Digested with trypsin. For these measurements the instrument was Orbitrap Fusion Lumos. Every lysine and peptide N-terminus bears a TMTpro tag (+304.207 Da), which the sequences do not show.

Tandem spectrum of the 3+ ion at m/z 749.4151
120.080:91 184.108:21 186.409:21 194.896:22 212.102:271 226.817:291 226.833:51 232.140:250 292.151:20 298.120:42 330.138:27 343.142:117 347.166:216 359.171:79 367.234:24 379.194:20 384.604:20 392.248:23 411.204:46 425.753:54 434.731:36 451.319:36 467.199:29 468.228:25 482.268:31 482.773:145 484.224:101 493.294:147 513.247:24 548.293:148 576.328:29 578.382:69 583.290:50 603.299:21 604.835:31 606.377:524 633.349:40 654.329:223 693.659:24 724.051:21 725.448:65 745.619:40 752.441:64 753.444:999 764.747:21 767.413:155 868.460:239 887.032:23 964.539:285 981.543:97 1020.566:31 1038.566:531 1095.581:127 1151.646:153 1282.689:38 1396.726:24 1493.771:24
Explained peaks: 120.080 [Imm-F] | 184.108 [int. PN-CO] | 212.102 [int. PN] | 232.140 [y2] | 292.151 [y5++] | 330.138 [y3-NH3] | 343.142 [int. PNM] | 347.166 [y3] | 359.171 [int. FPN] | 392.248 [b1] | 434.731 [y8++] | 467.199 [y4-NH3] | 482.268 [y9-H2O++] | 484.224 [y4] | 493.294 [b2] | 513.247 [int. PNMIG] | 576.328 [y11++] | 578.382 [a3] | 583.290 [y5] | 606.377 [b3] | 654.329 [y6] | 725.448 [a4] | 753.444 [b4] | 767.413 [y7] | 868.460 [y8] | 964.539 [b6] | 981.543 [y9] | 1038.566 [y10] | 1095.581 [b7] | 1151.646 [y11] | 1282.689 [y12] | 1396.726 [y13] | 1493.771 [y14]
Matches:
#1 STIFPNMIGLTIAVHN(+0.98)GR - very strong
Modified residues: deamidation on N16; Molecular formula: C94[13C]7H165N25[15N]2O28S; Monoisotopic mass: 2245.2214 Da; Precursor mass error: +0.9 ppm; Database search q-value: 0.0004; Residues whose order the peaks leave open: G17-R18